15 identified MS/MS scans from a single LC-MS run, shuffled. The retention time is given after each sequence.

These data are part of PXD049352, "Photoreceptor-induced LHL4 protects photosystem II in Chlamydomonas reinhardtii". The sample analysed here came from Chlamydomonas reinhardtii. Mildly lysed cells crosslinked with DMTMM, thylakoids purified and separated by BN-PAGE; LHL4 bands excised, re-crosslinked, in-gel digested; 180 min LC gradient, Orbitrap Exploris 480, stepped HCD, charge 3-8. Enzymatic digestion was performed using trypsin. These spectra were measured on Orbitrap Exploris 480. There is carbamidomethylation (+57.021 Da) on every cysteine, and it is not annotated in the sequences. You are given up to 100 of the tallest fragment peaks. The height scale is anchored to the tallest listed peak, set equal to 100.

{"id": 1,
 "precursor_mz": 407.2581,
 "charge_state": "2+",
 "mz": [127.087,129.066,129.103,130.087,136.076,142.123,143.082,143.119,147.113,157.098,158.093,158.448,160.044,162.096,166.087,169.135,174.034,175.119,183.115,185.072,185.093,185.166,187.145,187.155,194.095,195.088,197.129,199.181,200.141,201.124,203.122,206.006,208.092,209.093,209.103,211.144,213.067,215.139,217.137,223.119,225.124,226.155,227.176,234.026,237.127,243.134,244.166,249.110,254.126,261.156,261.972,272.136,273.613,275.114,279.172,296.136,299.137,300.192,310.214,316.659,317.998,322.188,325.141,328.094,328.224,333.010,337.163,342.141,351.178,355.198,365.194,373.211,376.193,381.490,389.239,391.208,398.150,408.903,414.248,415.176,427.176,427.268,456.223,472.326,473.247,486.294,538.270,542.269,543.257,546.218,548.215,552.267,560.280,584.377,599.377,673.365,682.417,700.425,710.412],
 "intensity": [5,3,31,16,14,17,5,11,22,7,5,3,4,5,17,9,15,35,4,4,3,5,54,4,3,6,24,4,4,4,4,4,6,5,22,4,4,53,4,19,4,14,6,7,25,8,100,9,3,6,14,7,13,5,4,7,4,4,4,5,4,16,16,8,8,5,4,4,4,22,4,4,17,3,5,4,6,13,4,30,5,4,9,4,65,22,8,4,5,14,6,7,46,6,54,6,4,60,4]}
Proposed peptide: ITLLEPK
Reliability: 99%
Close rivals: none close
Peak identities:
  129.103 y1-H2O
  130.087 y1-NH3
  147.113 y1
  187.145 a2
  197.129 b2-H2O
  215.139 b2
  226.155 y2-H2O
  244.166 y2
  300.192 y5^2
  310.214 b3-H2O
  328.224 b3
  355.198 y3-H2O
  373.211 y3
  486.294 y4
  599.377 y5
  682.417 y6-H2O
  700.425 y6
Recorded at 50.8 min

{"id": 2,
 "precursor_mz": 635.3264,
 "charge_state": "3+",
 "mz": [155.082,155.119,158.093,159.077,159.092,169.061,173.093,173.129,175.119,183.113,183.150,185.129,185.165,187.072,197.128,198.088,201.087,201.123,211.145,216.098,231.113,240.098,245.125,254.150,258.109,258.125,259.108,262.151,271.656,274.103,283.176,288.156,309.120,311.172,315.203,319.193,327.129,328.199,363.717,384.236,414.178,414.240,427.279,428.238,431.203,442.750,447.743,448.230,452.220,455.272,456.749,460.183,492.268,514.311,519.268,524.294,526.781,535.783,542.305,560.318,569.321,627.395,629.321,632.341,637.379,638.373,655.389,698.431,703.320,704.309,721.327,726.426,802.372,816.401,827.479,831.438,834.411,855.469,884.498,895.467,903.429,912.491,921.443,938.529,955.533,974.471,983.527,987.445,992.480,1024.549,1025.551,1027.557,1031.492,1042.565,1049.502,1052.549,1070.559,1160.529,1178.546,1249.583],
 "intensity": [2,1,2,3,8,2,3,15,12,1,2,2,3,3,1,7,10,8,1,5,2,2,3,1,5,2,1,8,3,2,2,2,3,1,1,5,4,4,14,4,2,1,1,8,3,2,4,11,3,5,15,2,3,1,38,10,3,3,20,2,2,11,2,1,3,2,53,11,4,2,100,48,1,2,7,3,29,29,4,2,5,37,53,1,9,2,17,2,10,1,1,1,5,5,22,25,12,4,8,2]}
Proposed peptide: RVQASLAEGASLSDAWSR
Reliability: 99%
Close rivals: none close
Peak identities:
  158.093 y1-NH3
  159.077 int(AS)
  159.092 W immonium
  169.061 int(EG-H2O)
  173.093 int(AE-CO)
  173.129 int(SL-CO)
  175.119 y1
  183.113 int(SL-H2O)
  185.129 int(LA)
  187.072 int(EG)
  198.088 int(GAS-H2O)
  201.087 int(AE)
  201.123 int(SL)
  216.098 int(GAS)
  240.098 int(AEG-H2O)
  245.125 y2-NH3
  258.109 int(AEG)
  258.125 int(AW)
  262.151 y2
  271.656 b5^2
  274.103 int(SDA)
  288.156 int(SLS)
  319.193 b6-H2O^2
  328.199 b6^2
  363.717 b7^2
  384.236 b3
  427.279 a4
  428.238 b8^2
  431.203 y3-NH3
  447.743 b9-H2O^2
  448.230 y3
  452.220 y8-H2O^2
  455.272 b4
  456.749 b9^2
  460.183 int(SDAW)
  492.268 b10^2
  514.311 a5
  519.268 y4
  524.294 b5-H2O
  526.781 b11-H2O^2
  535.783 b11^2
  542.305 b5
  627.395 a6
  629.321 prec-H2O^3
  637.379 b6-H2O
  655.389 b6
  698.431 a7
  703.320 y6-H2O
  721.327 y6
  726.426 b7
  816.401 y7-H2O
  827.479 a8
  834.411 y7
  855.469 b8
  884.498 a9
  895.467 b9-NH3
  903.429 y8-H2O
  912.491 b9
  921.443 y8
  955.533 a10
  974.471 y9-H2O
  983.527 b10
  992.480 y9
  1031.492 y10-H2O
  1042.565 a11
  1049.502 y10
  1052.549 b11-H2O
  1070.559 b11
  1160.529 y11-H2O
  1178.546 y11
  1249.583 y12
Recorded at 67.2 min

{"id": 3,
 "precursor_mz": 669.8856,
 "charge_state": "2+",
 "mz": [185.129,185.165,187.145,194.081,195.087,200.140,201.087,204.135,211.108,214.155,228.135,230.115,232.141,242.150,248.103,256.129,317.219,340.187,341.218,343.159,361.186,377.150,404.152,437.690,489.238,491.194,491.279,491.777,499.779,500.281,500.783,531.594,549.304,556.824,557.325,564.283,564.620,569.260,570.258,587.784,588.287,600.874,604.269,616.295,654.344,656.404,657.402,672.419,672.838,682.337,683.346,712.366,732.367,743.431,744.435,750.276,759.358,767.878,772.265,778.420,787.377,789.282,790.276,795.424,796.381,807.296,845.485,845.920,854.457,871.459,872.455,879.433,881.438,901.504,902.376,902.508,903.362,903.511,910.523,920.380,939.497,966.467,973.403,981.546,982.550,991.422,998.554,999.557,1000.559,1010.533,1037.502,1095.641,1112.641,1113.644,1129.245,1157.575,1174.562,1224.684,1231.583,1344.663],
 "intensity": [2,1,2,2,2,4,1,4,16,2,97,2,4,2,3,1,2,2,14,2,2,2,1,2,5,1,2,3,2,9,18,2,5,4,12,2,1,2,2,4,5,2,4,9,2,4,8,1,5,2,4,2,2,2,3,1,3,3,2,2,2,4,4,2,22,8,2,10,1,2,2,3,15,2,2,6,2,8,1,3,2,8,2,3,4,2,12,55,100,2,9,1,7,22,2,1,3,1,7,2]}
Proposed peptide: VQLPGTSPELLGK
Reliability: 99%
Close rivals: none close
Peak identities:
  200.140 a2
  204.135 y2
  211.108 b2-NH3
  228.135 b2
  256.129 int(PGT)
  317.219 y3
  340.187 int(PEL)
  341.218 b3
  343.159 int(PGTS)
  499.779 y10^2
  569.260 int(PGTSPE)
  656.404 y6
  743.431 y7
  901.504 y9
  998.554 y10
Recorded at 69.0 min

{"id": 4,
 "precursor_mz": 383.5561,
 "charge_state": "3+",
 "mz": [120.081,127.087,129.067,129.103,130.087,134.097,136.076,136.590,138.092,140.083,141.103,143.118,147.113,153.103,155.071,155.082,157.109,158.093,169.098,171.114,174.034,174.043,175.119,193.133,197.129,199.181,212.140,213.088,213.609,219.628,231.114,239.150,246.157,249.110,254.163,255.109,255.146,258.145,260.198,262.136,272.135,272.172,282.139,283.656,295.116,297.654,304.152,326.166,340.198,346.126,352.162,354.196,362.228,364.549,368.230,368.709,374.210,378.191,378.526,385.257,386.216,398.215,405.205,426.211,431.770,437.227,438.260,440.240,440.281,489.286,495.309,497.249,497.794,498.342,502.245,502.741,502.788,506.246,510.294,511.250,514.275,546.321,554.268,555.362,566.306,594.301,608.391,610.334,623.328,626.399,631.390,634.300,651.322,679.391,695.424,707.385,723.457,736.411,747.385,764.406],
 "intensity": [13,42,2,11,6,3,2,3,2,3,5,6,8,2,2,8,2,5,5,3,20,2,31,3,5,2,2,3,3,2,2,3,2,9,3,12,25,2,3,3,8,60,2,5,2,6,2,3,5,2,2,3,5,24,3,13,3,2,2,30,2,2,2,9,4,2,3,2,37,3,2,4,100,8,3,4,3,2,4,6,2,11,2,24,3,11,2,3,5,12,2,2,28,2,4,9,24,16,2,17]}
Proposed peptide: GPDRPAGLLPR
Reliability: 99%
Close rivals: none close
Peak identities:
  127.087 a2
  129.067 int(AG)
  136.590 y2^2
  141.103 int(PA-CO)
  143.118 int(GL-CO)
  155.082 b2
  157.109 y1-H2O
  158.093 y1-NH3
  169.098 int(PA)
  171.114 int(GL)
  175.119 y1
  193.133 y3^2
  213.088 int(PD)
  213.609 b4^2
  254.163 y2-H2O
  255.146 y2-NH3
  262.136 b5^2
  272.135 int(DR)
  272.172 y2
  297.654 b6^2
  326.166 b7^2
  362.228 y7^2
  364.549 y10^3
  368.230 y3-NH3
  385.257 y3
  398.215 a4
  426.211 b4
  431.770 y8-NH3^2
  440.281 y8^2
  489.286 y9-NH3^2
  497.794 y9^2
  498.342 y4
  546.321 y10^2
  555.362 y5
  566.306 a6
  594.301 b6
  623.328 a7
  626.399 y6
  634.300 b7-NH3
  651.322 b7
  723.457 y7
  736.411 a8
  747.385 b8-NH3
  764.406 b8
Recorded at 39.8 min

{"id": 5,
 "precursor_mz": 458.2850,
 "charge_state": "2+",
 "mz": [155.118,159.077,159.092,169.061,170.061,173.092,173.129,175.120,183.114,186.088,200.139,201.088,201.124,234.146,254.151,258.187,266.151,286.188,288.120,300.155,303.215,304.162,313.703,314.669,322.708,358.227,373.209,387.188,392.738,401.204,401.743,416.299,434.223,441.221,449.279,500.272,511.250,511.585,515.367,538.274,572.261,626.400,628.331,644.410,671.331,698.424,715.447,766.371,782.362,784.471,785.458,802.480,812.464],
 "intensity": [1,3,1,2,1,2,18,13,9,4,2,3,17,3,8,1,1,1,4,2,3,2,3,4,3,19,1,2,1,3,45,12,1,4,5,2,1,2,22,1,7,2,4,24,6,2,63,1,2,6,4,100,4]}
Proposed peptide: ISAEVLKR
Reliability: 99%
Close rivals: none close
Peak identities:
  159.077 int(SA)
  173.092 int(AE-CO)
  173.129 a2
  175.120 y1
  183.114 b2-H2O
  201.088 int(AE)
  201.124 b2
  254.151 b3-H2O
  258.187 y4^2
  286.188 y2-NH3
  288.120 int(SAE)
  300.155 int(AEV)
  303.215 y2
  313.703 y5-H2O^2
  322.708 y5^2
  358.227 y6^2
  373.209 a4
  387.188 int(SAEV)
  392.738 y7-H2O^2
  401.204 b4
  401.743 y7^2
  416.299 y3
  449.279 prec-H2O^2
  500.272 b5
  515.367 y4
  626.400 y5-H2O
  644.410 y5
  698.424 y6-NH3
  715.447 y6
  784.471 y7-H2O
  785.458 y7-NH3
  802.480 y7
Recorded at 30.4 min

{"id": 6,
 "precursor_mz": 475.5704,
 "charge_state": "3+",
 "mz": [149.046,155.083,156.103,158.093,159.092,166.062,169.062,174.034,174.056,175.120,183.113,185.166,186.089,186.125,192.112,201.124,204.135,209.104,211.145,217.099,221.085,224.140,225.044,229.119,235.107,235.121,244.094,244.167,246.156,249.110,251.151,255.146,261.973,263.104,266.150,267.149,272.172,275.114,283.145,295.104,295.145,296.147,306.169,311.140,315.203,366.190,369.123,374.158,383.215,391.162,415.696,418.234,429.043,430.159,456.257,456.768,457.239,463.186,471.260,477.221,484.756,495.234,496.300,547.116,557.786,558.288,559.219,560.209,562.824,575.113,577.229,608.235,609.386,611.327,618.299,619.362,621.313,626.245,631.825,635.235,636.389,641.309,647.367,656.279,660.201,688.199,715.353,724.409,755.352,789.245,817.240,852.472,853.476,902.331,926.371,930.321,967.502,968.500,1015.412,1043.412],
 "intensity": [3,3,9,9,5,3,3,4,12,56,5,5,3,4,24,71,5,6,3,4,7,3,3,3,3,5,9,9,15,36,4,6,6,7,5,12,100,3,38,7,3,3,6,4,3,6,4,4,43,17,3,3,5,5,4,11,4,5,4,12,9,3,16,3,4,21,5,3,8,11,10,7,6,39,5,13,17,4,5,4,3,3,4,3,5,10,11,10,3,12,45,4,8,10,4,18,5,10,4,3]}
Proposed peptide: YFFDQIHPTTR
Reliability: 99%
Close rivals: none close
Peak identities:
  158.093 y1-NH3
  175.120 y1
  283.145 a2
  306.169 y5^2
  311.140 b2
  456.257 y4-H2O
  457.239 y4-NH3
  557.786 y9^2
  611.327 y5
  724.409 y6
  852.472 y7
  967.502 y8
Recorded at 65.3 min

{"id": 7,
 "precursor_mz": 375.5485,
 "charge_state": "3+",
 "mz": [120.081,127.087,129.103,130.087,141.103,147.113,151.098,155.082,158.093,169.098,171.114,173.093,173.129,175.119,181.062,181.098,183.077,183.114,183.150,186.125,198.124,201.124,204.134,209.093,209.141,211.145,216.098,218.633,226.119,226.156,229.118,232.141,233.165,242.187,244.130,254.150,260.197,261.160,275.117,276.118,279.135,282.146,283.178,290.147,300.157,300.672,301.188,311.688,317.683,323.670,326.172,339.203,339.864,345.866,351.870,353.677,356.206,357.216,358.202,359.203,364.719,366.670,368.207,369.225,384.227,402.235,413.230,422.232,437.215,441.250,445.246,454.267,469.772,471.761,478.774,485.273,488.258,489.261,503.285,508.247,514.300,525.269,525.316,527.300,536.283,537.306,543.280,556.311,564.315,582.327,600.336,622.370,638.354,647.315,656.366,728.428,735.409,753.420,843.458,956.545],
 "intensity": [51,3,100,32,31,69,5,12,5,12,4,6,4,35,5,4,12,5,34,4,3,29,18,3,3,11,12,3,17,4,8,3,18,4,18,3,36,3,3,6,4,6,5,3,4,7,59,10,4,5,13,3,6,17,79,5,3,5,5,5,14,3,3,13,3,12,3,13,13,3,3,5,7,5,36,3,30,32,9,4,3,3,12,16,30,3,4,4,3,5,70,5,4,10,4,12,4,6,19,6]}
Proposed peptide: APLDKPTTPGK
Reliability: 99%
Close rivals: none close
Peak identities:
  129.103 y1-H2O
  130.087 y1-NH3
  141.103 a2
  147.113 y1
  151.098 y3^2
  169.098 b2
  186.125 y2-H2O
  204.134 y2
  254.150 b5-H2O^2
  282.146 int(PTT-H2O)
  283.178 y3-H2O
  300.157 int(PTT)
  300.672 y6^2
  301.188 y3
  326.172 int(PLD)
  351.870 y10^3
  356.206 y7-NH3^2
  357.216 int(LDK)
  364.719 y7^2
  384.227 y4-H2O
  402.235 y4
  413.230 y8-H2O^2
  422.232 y8^2
  454.267 int(PLDK)
  469.772 y9-H2O^2
  478.774 y9^2
  485.273 y5-H2O
  503.285 y5
  527.300 y10^2
  582.327 y6-H2O
  600.336 y6
  728.428 y7
  843.458 y8
  956.545 y9
Recorded at 22.5 min

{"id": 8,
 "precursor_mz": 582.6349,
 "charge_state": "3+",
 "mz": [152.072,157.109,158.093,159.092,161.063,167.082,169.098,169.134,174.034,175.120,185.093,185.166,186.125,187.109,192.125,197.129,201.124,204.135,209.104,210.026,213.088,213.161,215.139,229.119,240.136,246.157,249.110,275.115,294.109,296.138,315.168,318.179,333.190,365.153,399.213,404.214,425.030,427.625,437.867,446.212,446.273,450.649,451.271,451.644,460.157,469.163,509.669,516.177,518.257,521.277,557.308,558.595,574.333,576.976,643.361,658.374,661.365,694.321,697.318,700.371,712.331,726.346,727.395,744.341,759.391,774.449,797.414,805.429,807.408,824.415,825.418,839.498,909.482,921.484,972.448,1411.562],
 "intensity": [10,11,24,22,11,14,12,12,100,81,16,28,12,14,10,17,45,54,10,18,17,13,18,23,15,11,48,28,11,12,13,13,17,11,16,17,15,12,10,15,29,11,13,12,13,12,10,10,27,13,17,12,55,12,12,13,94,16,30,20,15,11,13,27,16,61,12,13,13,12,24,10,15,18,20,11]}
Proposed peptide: VESAHSTIM(+15.99)LSQLSAR
Reliability: 99%
Close rivals: none close
Peak identities:
  157.109 y1-H2O
  158.093 y1-NH3
  175.120 y1
  201.124 a2
  229.119 b2
  246.157 y2
  296.138 int(SAH)
  333.190 y3
  446.273 y4
  557.308 y5-NH3
  574.333 y5
  661.365 y6
  694.321 b7-H2O
  712.331 b7
  727.395 y14-CH4SO^2
  759.391 y14^2
  774.449 y7
  797.414 a8
  807.408 b8-H2O
  825.418 b8
  921.484 y8
  972.448 b9
Recorded at 51.6 min

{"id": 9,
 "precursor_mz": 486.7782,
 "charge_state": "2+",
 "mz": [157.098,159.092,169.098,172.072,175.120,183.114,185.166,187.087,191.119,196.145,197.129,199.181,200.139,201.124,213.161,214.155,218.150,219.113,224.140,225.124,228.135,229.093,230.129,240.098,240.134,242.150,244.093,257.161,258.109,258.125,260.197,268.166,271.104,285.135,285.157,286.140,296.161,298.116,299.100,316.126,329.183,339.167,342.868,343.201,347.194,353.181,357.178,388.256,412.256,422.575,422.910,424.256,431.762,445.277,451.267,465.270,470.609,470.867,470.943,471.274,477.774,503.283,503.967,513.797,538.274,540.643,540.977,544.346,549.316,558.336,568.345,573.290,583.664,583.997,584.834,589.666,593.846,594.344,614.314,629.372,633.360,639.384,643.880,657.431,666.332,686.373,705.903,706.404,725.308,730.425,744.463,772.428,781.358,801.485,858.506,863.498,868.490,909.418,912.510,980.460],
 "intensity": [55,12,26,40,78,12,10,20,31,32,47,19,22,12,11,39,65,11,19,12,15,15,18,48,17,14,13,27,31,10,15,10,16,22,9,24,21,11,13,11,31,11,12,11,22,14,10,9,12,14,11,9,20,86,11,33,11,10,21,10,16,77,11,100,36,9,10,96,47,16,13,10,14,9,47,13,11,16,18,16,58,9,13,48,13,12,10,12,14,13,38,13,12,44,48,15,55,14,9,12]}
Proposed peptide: NGGSLVGGAIK
Reliability: 99%
Close rivals: none close
Peak identities:
  172.072 b2
  229.093 b3
  242.150 int(GAI)
  260.197 y2
  285.157 int(VGGA)
  298.116 b4-H2O
  299.100 b4-NH3
  316.126 b4
  388.256 y4
  445.277 y5
  477.774 prec-H2O^2
  544.346 y6
  657.431 y7
  744.463 y8
  801.485 y9
  858.506 y10
Apparently also in the isolation window: AWM(+15.99)AAQDQPHER [z=3] - y1 175.120, b2 258.125, y4 538.274, y5 666.332, y6 781.358, y7 909.418, y8 980.460
Recorded at 37.8 min

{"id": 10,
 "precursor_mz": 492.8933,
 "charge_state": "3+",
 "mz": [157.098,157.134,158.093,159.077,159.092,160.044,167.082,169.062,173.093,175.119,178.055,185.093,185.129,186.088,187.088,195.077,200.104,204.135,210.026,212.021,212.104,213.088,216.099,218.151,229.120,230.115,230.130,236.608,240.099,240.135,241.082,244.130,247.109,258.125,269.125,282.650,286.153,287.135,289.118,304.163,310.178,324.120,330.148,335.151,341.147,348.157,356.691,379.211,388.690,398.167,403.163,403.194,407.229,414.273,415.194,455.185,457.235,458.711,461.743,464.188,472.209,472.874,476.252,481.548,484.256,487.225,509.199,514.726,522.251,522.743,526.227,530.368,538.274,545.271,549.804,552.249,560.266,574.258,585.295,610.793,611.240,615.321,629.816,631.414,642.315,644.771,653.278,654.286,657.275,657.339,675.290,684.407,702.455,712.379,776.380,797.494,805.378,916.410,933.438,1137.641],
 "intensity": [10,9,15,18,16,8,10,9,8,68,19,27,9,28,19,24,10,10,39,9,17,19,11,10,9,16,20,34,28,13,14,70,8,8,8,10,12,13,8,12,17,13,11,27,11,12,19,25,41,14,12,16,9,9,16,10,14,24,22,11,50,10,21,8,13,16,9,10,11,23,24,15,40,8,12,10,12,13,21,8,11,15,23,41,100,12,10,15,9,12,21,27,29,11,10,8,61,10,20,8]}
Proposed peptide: QETGQQYGLHCR
Reliability: 99%
Close rivals: none close
Peak identities:
  158.093 y1-NH3
  175.119 y1
  230.115 a2
  236.608 y3^2
  240.099 b2-H2O
  241.082 b2-NH3
  269.125 int(TGQ-H2O)
  287.135 int(TGQ)
  335.151 y2
  341.147 b3-H2O
  398.167 b4-H2O
  403.194 y6^2
  415.194 int(TGQQ)
  455.185 y3-NH3
  458.711 y7-NH3^2
  472.209 y3
  522.743 y8-NH3^2
  526.227 b5-H2O
  585.295 y4
  642.315 y5
  654.286 b6-H2O
  805.378 y6
  916.410 y7-NH3
  933.438 y7
Recorded at 23.9 min

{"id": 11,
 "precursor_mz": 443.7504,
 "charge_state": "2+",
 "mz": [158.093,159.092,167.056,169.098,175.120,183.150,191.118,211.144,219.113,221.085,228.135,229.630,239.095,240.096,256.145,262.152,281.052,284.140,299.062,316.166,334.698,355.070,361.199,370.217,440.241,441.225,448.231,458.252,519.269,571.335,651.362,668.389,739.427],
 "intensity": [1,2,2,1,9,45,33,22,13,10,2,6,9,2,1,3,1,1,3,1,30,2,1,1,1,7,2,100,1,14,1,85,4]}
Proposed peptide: FAPLPWR
Reliability: 99%
Close rivals: none close
Peak identities:
  158.093 y1-NH3
  159.092 W immonium
  169.098 int(AP)
  175.120 y1
  183.150 int(PL-CO)
  191.118 a2
  211.144 int(PL)
  219.113 b2
  256.145 int(PW-CO)
  284.140 int(PW)
  316.166 b3
  334.698 y5^2
  361.199 y2
  370.217 y6^2
  440.241 y3-H2O
  441.225 y3-NH3
  458.252 y3
  571.335 y4
  651.362 y5-NH3
  668.389 y5
  739.427 y6
Recorded at 73.9 min

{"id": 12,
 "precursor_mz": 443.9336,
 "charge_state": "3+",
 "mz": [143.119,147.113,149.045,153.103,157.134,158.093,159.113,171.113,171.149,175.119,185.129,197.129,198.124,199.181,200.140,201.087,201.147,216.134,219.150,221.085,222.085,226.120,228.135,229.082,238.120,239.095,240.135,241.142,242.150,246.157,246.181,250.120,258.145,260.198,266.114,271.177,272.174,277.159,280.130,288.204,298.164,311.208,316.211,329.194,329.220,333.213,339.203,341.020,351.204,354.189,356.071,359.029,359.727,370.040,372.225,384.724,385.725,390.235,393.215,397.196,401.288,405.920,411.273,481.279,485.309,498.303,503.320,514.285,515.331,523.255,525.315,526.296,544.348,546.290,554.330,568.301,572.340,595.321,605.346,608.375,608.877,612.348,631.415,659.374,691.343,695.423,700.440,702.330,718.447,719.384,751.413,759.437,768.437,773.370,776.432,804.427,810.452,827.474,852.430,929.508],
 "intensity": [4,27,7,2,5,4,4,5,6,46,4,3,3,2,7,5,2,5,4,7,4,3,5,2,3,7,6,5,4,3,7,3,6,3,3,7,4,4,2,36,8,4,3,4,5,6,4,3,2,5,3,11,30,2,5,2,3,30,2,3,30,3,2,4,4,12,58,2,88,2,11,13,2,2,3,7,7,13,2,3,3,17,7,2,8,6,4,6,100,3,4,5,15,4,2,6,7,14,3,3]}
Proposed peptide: DNLIRSKLGSVK
Reliability: 98%
Close rivals: none close
Peak identities:
  147.113 y1
  240.135 int(LGS-H2O)
  246.181 y2
  258.145 int(LGS)
  298.164 b5-NH3^2
  311.208 int(SKL-H2O)
  316.211 y6^2
  329.220 int(SKL)
  333.213 y3
  359.727 y7^2
  372.225 y4-H2O
  390.235 y4
  485.309 y5-H2O
  503.320 y5
  595.321 b5-NH3
  612.348 b5
  631.415 y6
  700.440 y7-H2O
  718.447 y7
  810.452 b7-NH3
  827.474 b7
Recorded at 39.5 min

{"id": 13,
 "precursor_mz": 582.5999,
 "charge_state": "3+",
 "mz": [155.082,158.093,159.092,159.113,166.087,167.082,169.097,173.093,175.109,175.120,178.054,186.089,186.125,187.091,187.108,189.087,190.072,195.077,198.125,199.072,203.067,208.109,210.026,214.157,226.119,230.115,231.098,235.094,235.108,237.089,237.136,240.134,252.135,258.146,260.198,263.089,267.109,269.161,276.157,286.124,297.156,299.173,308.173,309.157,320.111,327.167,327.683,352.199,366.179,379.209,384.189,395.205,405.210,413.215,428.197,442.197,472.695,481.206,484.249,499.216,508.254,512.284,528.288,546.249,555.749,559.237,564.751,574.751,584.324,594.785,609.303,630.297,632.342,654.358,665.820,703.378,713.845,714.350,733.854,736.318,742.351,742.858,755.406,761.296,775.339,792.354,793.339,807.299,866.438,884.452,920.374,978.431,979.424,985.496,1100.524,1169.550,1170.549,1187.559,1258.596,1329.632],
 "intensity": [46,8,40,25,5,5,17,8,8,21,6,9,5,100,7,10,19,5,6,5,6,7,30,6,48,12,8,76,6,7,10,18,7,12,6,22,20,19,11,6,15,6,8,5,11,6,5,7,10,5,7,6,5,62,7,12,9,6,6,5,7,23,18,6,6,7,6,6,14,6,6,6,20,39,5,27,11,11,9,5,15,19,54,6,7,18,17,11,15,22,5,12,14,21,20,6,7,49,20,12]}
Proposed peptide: MMGPAASDTETAAVHEK
Reliability: 99%
Close rivals: none close
Peak identities:
  226.119 int(GPA)
  230.115 int(AAS)
  235.094 a2
  240.134 int(PAA)
  258.146 y2-H2O
  263.089 b2
  276.157 y2
  286.124 int(MGP)
  297.156 int(GPAA)
  308.173 int(AVH)
  320.111 b3
  327.167 int(PAAS)
  327.683 y6^2
  366.179 int(VHE)
  379.209 int(AAVH)
  395.205 y3-H2O
  413.215 y3
  442.197 int(PAASD)
  484.249 y9-H2O^2
  512.284 y4
  559.237 b6
  654.358 y6
  713.845 y14^2
  714.350 y14^2 isotope
  742.351 y15^2
  742.858 y15^2 isotope
  755.406 y7
  761.296 b8
  866.438 y8-H2O
  884.452 y8
  985.496 y9
  1100.524 y10
  1169.550 y11-H2O
  1170.549 y11-H2O isotope
  1187.559 y11
  1258.596 y12
  1329.632 y13
Recorded at 34.3 min

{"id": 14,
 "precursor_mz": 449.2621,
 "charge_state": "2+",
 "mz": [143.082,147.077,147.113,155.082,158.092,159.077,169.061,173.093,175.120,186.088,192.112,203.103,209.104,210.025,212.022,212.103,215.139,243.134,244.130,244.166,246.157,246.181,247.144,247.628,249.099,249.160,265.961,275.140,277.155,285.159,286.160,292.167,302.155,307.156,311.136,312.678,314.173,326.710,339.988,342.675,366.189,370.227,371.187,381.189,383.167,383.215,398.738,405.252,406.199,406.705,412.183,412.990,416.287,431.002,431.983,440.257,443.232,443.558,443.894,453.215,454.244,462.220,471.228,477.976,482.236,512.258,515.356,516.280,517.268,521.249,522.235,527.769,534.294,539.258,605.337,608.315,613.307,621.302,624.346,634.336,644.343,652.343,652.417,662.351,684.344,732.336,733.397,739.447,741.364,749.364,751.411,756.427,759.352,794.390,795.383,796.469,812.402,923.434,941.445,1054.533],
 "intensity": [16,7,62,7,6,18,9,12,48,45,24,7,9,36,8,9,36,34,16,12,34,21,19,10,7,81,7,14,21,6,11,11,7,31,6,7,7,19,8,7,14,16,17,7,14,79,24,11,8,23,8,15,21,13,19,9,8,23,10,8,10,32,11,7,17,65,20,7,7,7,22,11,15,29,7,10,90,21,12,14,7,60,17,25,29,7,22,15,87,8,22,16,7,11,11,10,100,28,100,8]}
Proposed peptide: TGSHVGIVK
Reliability: 99%
Close rivals: none close
Peak identities:
  147.113 y1
  159.077 b2
  246.181 y2
  326.710 y6^2
  370.227 y7^2
  381.189 int(GSHV)
  383.167 b4
  398.738 y8^2
  416.287 y4
  440.257 prec-H2O^2
  454.244 a5
  482.236 b5
  515.356 y5
  521.249 b6-H2O
  539.258 b6
  624.346 a7
  634.336 b7-H2O
  652.343 b7
  652.417 y6
  733.397 b8-H2O
  739.447 y7
  751.411 b8
  796.469 y8
Apparently also in the isolation window: KYIEAGATEHAR [z=3] - y1 175.120, y2 246.157, b2 292.167, y3 383.215, b3 405.252, y4 512.258, b4 534.294, y5 613.307, b6 662.351, y6 684.344, y7 741.364, y8 812.402, y9 941.445, y10 1054.533
Recorded at 19.1 min

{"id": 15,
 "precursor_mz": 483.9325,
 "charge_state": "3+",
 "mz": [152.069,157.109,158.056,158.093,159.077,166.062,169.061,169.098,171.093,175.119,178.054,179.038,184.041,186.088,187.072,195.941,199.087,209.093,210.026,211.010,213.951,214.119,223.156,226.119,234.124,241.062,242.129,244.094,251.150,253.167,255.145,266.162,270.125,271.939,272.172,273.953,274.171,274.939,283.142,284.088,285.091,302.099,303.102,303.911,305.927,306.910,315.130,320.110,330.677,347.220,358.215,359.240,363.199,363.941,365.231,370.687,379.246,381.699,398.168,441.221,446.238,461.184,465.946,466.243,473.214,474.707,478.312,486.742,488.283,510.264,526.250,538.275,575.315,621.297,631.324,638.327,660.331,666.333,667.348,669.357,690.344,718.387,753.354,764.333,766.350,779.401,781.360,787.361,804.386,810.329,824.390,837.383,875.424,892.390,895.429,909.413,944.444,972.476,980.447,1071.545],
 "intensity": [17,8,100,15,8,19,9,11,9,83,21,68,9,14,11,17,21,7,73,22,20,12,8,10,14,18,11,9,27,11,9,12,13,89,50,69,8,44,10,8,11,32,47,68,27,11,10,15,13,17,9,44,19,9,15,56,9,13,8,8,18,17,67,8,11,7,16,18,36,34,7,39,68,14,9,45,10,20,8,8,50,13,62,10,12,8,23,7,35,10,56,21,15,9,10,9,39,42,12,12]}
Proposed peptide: IHKVPANDSEALR
Reliability: 99%
Close rivals: none close
Peak identities:
  157.109 y1-H2O
  158.093 y1-NH3
  175.119 y1
  223.156 a2
  251.150 b2
  283.142 int(PAN)
  359.240 y3
  365.231 int(HKV)
  379.246 b3
  398.168 int(PAND)
  446.238 y12^3
  478.312 b4
  486.742 y9^2
  488.283 y4
  575.315 y5
  690.344 y6
  787.361 y7-NH3
  804.386 y7
  875.424 y8
  972.476 y9
  1071.545 y10
Recorded at 23.9 min